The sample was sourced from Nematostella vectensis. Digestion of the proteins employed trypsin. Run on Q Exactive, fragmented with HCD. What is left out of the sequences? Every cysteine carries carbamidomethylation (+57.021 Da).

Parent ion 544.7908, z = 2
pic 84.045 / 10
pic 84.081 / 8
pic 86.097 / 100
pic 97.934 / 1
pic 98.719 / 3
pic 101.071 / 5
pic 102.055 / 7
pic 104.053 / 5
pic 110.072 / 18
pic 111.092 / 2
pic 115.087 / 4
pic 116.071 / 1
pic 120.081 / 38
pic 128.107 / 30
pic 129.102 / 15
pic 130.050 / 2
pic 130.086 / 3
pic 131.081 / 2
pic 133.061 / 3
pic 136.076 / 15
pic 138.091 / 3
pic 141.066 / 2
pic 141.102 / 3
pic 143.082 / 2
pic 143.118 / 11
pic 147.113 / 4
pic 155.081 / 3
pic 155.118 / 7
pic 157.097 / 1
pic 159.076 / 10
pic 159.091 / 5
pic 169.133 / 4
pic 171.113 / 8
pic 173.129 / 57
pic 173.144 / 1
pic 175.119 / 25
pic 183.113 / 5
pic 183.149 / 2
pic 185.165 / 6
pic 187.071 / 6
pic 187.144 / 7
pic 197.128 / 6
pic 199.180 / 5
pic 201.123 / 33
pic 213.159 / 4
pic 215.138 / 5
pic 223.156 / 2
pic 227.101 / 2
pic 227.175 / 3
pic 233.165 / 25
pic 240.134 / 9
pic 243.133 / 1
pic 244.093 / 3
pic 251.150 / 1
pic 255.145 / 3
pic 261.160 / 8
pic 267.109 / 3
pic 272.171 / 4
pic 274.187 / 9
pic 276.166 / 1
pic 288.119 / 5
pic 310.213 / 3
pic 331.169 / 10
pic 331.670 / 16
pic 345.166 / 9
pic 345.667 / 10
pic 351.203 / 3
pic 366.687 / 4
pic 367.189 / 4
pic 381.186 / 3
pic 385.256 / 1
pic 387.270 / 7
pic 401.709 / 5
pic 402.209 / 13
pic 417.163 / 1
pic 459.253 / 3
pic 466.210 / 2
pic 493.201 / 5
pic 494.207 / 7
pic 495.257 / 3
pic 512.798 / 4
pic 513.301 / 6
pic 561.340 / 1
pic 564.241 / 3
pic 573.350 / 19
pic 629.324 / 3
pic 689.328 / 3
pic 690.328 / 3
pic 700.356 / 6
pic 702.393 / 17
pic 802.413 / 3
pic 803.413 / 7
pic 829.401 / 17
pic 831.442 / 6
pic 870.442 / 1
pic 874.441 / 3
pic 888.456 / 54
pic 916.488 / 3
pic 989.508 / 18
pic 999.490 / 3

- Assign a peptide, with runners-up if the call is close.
  VTGEEWLVR (prob. 0.99)

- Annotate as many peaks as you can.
  84.045 [Imm-E-H2O], 86.097 [Imm-L/I], 102.055 [Imm-E], 131.081 [int(TG-CO)], 141.066 [int(TG-H2O)], 159.076 [int(TG)], 159.091 [Imm-W], 173.129 [a2+], 175.119 [y1+], 183.113 [b2-H2O+], 185.165 [int(LV-CO)], 187.071 [int(GE)], 201.123 [b2+], 213.159 [int(LV)], 240.134 [b3-H2O+], 274.187 [y2+], 288.119 [int(TGE)], 387.270 [y3+], 417.163 [int(TGEE)], 495.257 [y8++], 573.350 [y4+], 702.393 [y5+], 831.442 [y6+], 870.442 [y7-H2O+], 888.456 [y7+], 989.508 [y8+]

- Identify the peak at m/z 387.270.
  It is y3+ at m/z 387.270: the last 3 residues (LVR), charge 1+.

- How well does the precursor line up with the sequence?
  Calc. m/z 544.7904, error +0.8 ppm.

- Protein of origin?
  Major vault protein (NEMVEDRAFT_v1g238247, A7RH80), residues 203 to 211.